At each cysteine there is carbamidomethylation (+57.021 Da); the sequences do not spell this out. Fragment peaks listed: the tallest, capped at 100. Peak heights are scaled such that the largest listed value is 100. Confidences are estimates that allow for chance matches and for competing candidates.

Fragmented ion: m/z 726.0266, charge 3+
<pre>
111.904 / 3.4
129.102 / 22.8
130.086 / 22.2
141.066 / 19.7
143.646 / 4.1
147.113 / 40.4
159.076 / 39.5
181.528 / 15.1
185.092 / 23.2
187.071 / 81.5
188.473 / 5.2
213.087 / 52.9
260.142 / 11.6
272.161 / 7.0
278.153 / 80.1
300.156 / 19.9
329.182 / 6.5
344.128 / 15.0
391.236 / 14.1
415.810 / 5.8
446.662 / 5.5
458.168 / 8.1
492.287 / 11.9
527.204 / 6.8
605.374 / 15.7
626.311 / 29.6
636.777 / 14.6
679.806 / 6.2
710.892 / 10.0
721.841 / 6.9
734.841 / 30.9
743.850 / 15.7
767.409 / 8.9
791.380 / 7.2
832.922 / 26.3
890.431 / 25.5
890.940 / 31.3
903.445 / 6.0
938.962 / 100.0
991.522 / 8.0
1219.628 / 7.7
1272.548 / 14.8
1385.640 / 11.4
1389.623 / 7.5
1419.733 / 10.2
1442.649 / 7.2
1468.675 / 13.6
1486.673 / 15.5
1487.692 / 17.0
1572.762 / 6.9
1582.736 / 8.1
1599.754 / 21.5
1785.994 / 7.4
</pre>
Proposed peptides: {"GEIPDMNSILDRDDLTIMK": "confident, 99%"}
Mass error: +1.3 ppm | Matched intensity: 70% | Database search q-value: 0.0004 | Protein match: Glycogen [starch] synthase, liver (Gys2, Q8VCB3) | Organism: Mus musculus | Measured neutral mass: 2175.058 Da | Order not fixed by the main ion series: G1-E2, S8-I9, L10-D11, R12-D14
Peak labels: y16^2 = 938.962; b2 = 187.071; y2 = 278.153; int PD = 213.087; y1 = 147.113; a2 = 159.076; y15^2 isotope = 890.940; y16^3 = 626.311; y14^2 = 832.922; y15^2 = 890.431; int PD-CO = 185.092; y1-H2O = 129.102; y1-NH3 = 130.086; b3 = 300.156; y5 = 605.374; int PDM = 344.128; y3 = 391.236; y4 = 492.287; y2-H2O = 260.142; y12 = 1419.733; y13^2 = 767.409; int PDMN = 458.168; y8 = 991.522; y10 = 1219.628; a3 = 272.161

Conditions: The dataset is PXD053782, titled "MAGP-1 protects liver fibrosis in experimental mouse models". Taxonomy: Mus musculus. Sample details: material: liver extracellular matrix scaffold; genotype: wild type (Mfap2+/+ littermate); treatment: carbon tetrachloride (CCl4) injection; time: 8 weeks of CCl4; extract: decellularized insoluble matrix, in-solution digest. The proteins underwent trypsin digestion. Instrument used: LTQ Orbitrap Elite. Fragmentation used: HCD.